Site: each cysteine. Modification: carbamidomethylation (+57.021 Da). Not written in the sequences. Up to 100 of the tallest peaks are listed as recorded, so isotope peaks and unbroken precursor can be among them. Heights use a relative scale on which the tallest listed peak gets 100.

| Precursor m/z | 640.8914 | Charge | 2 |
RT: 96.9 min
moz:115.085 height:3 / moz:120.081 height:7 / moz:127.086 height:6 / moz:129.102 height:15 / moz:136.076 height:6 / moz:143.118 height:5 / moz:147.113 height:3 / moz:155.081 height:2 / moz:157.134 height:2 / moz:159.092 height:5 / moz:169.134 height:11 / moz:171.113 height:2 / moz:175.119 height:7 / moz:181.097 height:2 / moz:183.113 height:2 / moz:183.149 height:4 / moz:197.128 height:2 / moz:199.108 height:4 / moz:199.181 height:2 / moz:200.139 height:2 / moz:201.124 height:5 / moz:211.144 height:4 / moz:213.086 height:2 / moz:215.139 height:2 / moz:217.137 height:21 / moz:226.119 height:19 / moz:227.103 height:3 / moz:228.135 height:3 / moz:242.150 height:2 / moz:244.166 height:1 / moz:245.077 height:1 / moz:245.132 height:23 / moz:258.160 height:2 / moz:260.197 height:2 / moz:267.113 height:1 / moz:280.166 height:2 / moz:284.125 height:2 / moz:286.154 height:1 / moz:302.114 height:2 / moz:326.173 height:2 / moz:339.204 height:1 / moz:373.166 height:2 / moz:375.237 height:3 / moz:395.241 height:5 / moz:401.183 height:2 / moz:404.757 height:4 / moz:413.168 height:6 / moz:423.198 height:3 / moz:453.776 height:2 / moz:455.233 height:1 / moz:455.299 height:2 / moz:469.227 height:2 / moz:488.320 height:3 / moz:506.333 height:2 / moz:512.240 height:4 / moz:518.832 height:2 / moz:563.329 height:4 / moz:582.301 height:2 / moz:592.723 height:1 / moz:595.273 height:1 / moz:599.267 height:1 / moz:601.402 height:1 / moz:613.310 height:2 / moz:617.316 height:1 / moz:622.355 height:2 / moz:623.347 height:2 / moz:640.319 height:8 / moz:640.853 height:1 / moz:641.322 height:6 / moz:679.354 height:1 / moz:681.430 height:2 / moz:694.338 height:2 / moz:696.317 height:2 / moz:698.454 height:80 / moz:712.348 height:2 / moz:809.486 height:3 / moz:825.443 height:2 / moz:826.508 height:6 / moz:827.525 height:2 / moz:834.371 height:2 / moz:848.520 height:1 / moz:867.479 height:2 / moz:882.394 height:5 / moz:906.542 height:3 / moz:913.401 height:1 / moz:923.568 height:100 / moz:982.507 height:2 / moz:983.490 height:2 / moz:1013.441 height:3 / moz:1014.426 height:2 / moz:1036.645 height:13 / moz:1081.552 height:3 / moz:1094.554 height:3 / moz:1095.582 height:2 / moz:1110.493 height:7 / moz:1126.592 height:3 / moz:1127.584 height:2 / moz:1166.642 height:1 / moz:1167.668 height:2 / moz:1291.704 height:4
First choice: LMLPQPIISLR
Estimated probability: 99%
Next best: -
Theoretical neutral mass: 1279.7686 Da
Explained intensity: 58%
Backbone bonds with an ion: 8 of 10
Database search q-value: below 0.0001
Measured neutral mass: 1279.768 Da
Order not fixed by the main ion series: L1-M2, S9-L10
Fragment annotation: 175.119 [y1+]; 183.113 [IS-H2O internal]; 183.149 [LP-CO internal]; 201.124 [IS internal]; 211.144 [LP internal]; 217.137 [a2+]; 226.119 [PQ internal]; 245.132 [b2+]; 339.204 [LPQ internal]; 375.237 [y3+]; 404.757 [y7-H2O++]; 453.776 [y8-NH3++]; 488.320 [y4+]; 518.832 [y9++]; 601.402 [y5+]; 681.430 [y6-NH3+]; 698.454 [y6+]; 809.486 [y7-NH3+]; 826.508 [y7+]; 906.542 [b8+]; 923.568 [y8+]; 1036.645 [y9+]
Apparently also in the isolation window: VWDVKPSMQTLQFVLK [z=3] - 147.113 [y1+]; 260.197 [y2+]; 286.154 [b2+]; 401.183 [b3+]; 506.333 [y4+]; 848.520 [y7+]; 1291.704 [y11+]

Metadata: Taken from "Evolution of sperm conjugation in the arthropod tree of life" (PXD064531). The digesting enzyme was trypsin. Data were collected on Orbitrap Fusion Lumos.